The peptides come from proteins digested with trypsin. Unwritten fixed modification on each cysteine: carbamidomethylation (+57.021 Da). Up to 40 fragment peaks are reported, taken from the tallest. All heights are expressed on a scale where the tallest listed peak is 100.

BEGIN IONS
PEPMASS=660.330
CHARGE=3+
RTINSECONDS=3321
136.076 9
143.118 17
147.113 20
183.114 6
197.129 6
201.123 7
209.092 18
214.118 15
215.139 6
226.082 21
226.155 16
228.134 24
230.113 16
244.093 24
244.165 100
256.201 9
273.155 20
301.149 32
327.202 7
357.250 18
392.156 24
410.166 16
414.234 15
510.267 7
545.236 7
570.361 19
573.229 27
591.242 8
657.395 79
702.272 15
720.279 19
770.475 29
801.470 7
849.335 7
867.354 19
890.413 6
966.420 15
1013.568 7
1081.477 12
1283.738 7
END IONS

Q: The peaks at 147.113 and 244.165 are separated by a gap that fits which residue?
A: Observed difference: 97.052. Matching residue: proline (P). Residue mass: 97.053.

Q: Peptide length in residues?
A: It contains 19 residues.

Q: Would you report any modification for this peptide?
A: Modifications to report: none.

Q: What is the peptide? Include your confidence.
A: EPGSGYEFVNEISGGVIPK
Confidence in the match: 0.99

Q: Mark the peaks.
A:
147.113 → y1
244.165 → y2
357.250 → y3
570.361 → y6
657.395 → y7
770.475 → y8
1013.568 → y10
591.242 → b6
720.279 → b7
867.354 → b8
966.420 → b9
226.155 → y2-H2O
209.092 → b2-H2O
410.166 → b5-H2O
573.229 → b6-H2O
702.272 → b7-H2O
849.335 → b8-H2O
183.114 → IS-H2O internal
201.123 → IS internal
214.118 → VN internal
226.082 → NE-H2O internal
244.093 → NE internal
301.149 → SGGV internal
327.202 → GGVI internal
136.076 → imm Y

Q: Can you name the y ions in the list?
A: y1, y2, y3, y6, y7, y8 and y10.

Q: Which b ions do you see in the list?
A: b6, b7, b8 and b9.

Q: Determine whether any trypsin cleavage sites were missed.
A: Missed cleavages: none.